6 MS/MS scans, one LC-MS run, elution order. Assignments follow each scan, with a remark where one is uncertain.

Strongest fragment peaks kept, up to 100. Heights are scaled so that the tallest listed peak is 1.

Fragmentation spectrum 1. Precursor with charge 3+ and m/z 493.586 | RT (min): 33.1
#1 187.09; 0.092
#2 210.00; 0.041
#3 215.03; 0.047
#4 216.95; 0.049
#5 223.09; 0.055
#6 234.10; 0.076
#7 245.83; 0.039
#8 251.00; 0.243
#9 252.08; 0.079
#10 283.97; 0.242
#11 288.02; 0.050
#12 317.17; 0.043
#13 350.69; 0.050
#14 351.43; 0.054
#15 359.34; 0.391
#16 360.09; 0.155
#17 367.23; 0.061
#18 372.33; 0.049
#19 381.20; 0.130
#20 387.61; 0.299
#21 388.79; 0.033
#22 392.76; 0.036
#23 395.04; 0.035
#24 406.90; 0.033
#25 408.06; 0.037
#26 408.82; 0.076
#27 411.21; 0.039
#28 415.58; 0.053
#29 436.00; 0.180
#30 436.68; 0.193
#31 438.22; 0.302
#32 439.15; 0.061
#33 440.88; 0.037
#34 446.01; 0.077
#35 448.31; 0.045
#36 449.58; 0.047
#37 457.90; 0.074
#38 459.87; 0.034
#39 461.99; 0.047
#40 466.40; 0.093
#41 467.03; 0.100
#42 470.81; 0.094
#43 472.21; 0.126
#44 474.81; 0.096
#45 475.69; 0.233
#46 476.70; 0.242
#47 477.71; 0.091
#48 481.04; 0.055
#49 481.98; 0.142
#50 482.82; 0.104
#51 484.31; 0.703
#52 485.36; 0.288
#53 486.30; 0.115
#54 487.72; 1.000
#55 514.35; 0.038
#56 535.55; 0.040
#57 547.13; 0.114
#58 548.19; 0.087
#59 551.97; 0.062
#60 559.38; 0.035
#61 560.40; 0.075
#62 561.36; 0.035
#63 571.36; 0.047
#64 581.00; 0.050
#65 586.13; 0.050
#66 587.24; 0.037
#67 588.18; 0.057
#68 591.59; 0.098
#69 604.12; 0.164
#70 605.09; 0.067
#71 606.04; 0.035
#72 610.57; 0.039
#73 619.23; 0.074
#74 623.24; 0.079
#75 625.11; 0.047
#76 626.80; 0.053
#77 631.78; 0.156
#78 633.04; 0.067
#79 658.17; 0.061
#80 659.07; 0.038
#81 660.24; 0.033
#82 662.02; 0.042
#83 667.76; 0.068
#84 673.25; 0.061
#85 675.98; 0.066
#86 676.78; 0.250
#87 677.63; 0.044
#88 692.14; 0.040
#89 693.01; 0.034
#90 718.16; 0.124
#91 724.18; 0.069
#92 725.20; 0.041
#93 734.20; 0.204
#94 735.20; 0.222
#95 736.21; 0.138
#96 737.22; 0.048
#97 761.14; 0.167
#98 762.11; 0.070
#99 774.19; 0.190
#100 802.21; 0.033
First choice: TDKPYGVNGGMALR, probability 75%
What each peak is:
mz,ion
216.95,b2
288.02,y2
359.34,y7^2+ or y3
381.20,b7^2+
438.22,b8^2+
467.03,b9^2+
487.72,prec-H2O^3+
547.13,y5
604.12,y6
631.78,y12^2+
718.16,y7
761.14,b7
762.11,b7 M+1

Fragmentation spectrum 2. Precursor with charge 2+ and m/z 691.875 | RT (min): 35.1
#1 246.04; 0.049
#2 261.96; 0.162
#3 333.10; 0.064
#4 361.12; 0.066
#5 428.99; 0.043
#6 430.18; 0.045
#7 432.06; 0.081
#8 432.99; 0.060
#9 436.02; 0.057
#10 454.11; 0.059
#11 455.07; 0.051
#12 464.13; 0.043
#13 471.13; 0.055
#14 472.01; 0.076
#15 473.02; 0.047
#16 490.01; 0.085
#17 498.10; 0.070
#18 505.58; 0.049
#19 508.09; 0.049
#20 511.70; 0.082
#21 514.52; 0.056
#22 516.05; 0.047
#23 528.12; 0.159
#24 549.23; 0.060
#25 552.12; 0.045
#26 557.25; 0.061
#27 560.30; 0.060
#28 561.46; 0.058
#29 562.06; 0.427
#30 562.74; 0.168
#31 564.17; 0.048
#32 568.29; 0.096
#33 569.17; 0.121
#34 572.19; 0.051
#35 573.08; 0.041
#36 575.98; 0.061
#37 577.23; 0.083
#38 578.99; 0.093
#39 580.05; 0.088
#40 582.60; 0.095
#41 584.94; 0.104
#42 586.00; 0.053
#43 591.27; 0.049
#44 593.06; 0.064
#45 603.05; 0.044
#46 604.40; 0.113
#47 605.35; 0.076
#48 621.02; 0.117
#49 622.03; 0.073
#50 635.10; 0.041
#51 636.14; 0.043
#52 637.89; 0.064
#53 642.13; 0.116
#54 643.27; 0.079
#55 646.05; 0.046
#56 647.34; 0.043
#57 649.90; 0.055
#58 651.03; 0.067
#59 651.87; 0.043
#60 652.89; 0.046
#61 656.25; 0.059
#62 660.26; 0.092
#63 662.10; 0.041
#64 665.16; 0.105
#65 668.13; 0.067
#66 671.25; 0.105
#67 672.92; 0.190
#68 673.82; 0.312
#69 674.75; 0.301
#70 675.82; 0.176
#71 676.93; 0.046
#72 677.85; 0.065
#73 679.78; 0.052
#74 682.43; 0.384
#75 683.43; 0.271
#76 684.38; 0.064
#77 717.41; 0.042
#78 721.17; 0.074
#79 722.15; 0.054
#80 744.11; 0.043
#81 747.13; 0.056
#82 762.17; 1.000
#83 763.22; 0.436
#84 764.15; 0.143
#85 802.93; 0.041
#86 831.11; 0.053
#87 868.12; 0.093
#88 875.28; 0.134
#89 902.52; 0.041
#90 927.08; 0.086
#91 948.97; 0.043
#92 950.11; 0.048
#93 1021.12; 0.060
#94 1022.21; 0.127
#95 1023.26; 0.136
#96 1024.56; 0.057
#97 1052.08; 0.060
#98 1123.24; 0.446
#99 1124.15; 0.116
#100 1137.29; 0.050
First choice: SSSVFIPHGPGAVK, probability 95%
Elemental formula: C63H99N17O18
What each peak is:
mz,ion
246.04,y2
261.96,b3
454.11,y5-NH3
471.13,y5
490.01,b5-H2O
508.09,b5
511.70,y10^2+
528.12,y6
569.17,b12^2+
593.06,a6
603.05,b6-H2O
621.02,b6
665.16,y7
682.43,prec-H2O^2+
762.17,y8
763.22,y8 M+1
875.28,y9
1137.29,b12

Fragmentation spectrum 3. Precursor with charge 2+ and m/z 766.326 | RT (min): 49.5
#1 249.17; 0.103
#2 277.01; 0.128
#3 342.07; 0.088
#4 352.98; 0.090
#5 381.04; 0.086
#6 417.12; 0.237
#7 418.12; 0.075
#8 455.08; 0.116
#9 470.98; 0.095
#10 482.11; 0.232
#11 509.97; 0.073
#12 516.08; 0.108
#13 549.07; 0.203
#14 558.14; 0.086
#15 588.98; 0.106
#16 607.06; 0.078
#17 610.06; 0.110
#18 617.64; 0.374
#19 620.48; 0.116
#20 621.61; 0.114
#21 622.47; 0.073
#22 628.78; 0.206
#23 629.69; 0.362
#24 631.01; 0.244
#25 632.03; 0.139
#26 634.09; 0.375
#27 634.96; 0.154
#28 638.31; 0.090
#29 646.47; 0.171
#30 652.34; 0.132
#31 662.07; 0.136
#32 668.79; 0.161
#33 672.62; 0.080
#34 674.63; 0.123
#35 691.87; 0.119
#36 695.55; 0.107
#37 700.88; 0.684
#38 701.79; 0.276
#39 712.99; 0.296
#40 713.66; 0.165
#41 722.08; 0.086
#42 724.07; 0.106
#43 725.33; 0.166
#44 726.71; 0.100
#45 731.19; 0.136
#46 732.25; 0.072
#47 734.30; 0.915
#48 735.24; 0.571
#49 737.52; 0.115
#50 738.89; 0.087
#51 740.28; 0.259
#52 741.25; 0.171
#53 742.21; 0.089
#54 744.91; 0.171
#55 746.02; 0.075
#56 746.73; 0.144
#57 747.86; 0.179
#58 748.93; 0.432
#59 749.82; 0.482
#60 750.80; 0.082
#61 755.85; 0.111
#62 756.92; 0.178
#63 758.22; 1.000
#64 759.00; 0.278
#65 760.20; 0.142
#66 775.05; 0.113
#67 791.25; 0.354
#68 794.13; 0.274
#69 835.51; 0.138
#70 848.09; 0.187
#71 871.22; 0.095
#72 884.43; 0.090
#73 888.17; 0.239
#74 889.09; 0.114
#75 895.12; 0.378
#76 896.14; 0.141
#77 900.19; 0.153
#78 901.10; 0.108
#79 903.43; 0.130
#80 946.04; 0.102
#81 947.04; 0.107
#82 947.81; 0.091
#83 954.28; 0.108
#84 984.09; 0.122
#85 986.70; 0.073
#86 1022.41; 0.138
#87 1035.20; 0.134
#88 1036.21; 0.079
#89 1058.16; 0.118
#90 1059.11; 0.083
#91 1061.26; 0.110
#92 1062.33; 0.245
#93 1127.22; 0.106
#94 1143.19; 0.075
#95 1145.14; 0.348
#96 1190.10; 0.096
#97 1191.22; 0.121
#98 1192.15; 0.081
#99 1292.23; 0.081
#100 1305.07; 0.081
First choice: MPLEDSYWESM(ox)K, probability 90%
Elemental formula: C67H98N14O23S2
What each peak is:
mz,ion
342.07,b3
381.04,y3
652.34,y10^2+
700.88,y11^2+
758.22,prec-NH3^2+
1022.41,b8
1061.26,y8

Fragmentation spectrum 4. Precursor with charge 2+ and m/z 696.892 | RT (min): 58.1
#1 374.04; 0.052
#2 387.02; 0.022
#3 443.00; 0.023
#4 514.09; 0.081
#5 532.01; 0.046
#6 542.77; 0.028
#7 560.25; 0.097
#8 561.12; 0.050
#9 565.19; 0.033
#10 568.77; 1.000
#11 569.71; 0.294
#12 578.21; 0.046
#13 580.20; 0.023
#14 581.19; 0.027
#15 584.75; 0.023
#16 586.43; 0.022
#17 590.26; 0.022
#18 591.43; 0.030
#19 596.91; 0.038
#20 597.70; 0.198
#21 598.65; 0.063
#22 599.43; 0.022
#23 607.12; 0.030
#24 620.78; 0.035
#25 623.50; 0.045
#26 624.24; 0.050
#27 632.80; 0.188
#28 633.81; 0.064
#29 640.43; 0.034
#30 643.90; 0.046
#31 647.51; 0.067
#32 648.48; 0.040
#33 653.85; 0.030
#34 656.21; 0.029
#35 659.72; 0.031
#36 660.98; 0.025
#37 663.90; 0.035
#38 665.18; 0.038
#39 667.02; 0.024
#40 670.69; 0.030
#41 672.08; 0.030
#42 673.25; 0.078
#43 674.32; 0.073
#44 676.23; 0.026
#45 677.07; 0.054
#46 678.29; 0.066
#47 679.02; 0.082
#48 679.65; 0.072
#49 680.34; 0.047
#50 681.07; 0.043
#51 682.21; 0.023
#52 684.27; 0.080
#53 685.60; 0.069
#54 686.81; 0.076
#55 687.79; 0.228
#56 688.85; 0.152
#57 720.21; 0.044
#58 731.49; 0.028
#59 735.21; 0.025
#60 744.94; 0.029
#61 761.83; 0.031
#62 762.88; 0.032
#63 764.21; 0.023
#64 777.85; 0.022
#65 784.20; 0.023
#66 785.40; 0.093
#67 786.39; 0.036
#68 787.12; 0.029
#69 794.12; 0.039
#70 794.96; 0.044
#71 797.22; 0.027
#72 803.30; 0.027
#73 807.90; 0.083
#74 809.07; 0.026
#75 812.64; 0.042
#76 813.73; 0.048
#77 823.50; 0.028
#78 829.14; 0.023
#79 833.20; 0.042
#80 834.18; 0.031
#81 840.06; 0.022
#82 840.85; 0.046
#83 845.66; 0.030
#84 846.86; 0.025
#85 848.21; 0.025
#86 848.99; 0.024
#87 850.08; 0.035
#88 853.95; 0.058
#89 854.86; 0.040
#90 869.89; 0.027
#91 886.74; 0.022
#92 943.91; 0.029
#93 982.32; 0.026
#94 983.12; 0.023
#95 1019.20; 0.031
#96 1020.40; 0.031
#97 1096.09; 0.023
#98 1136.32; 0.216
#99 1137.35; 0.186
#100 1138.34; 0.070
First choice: GAQPGPVLLWAQR, probability 60%
What each peak is:
mz,ion
374.04,y3
560.25,y4
568.77,y10^2+
607.12,b7
632.80,y11^2+
673.25,y5
687.79,prec-H2O^2+
720.21,b8
1136.32,y10
1137.35,y10 M+1

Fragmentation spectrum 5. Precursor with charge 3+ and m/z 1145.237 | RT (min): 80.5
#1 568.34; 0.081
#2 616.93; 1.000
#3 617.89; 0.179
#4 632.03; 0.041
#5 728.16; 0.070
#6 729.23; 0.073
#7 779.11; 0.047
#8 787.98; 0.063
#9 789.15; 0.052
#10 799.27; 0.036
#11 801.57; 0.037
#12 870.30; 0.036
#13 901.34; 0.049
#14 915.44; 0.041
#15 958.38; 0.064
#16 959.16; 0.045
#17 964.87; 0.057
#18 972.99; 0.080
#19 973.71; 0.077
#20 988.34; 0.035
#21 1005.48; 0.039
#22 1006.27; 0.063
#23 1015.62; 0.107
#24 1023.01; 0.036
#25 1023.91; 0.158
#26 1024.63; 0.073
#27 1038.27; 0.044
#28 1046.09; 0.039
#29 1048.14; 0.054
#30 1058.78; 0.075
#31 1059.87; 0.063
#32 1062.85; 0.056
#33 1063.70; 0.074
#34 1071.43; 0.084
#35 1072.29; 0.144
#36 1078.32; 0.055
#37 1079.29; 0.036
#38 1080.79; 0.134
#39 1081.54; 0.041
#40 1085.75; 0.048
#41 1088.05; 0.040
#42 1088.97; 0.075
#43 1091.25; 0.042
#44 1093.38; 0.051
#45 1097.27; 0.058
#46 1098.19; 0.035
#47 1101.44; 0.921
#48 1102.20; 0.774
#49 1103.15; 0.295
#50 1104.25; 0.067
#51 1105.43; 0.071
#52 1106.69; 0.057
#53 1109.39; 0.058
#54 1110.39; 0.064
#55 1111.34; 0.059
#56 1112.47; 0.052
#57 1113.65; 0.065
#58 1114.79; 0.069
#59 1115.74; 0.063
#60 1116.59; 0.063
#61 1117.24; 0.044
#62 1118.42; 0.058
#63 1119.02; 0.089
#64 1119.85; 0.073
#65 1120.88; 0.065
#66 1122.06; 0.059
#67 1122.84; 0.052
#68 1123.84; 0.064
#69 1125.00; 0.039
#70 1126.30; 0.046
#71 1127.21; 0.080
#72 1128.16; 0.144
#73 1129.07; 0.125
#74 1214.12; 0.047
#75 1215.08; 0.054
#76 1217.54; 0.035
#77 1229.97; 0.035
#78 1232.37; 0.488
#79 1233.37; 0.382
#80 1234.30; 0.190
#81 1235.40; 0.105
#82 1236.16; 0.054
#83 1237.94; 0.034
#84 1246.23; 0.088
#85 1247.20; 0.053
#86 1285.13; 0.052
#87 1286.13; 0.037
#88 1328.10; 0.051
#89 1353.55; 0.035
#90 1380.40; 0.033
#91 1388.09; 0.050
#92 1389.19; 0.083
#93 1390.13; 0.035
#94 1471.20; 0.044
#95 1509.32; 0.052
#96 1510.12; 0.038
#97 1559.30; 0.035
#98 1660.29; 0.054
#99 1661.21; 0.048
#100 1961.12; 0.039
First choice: GYPVWADPNC(cam)VEPFLNENVPPPAAAPSIVNAK, probability 80%
What each peak is:
mz,ion
568.34,y12^2+
616.93,y13^2+
787.98,y16^2+
1023.91,y20^2+
1088.05,y21^2+
1101.44,b19^2+
1232.37,y13
1233.37,y13 M+1
1509.32,y28^2+

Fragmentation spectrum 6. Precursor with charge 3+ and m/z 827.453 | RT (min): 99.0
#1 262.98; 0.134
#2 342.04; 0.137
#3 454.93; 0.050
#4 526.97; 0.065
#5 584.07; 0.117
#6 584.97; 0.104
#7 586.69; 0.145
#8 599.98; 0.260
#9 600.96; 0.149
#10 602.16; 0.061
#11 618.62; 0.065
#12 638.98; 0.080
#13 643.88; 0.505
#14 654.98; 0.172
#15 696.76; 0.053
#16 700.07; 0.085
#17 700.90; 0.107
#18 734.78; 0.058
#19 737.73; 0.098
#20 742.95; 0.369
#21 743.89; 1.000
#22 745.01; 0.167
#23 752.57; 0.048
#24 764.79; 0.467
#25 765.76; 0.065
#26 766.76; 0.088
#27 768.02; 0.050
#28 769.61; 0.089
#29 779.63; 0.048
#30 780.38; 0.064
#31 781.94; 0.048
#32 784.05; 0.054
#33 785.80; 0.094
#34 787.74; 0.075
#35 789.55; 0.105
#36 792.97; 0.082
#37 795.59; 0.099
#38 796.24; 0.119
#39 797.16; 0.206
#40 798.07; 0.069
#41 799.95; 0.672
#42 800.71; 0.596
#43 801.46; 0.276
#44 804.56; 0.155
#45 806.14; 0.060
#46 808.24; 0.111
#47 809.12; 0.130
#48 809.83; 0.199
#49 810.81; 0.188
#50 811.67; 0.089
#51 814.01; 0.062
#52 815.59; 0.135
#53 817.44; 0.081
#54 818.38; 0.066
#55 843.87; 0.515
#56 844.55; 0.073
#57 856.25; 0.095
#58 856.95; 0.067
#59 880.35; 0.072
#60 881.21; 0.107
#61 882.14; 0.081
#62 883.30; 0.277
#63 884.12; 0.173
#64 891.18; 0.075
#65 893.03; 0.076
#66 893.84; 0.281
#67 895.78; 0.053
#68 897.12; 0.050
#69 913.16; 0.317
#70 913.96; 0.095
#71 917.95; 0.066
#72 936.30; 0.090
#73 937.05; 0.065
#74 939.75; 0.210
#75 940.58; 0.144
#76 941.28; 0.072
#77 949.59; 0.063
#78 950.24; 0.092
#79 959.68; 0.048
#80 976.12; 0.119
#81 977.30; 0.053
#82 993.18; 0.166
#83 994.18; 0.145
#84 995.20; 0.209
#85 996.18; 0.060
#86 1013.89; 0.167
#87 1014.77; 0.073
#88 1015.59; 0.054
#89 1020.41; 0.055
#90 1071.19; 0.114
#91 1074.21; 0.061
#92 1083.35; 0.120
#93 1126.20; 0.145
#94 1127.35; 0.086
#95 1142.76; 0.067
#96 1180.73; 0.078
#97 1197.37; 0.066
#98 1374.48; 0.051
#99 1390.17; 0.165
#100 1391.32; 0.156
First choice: unknown

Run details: Enzyme used for proteolysis: trypsin. Fragmentation mode: CID. Fragment tolerance: 0.5 m/z.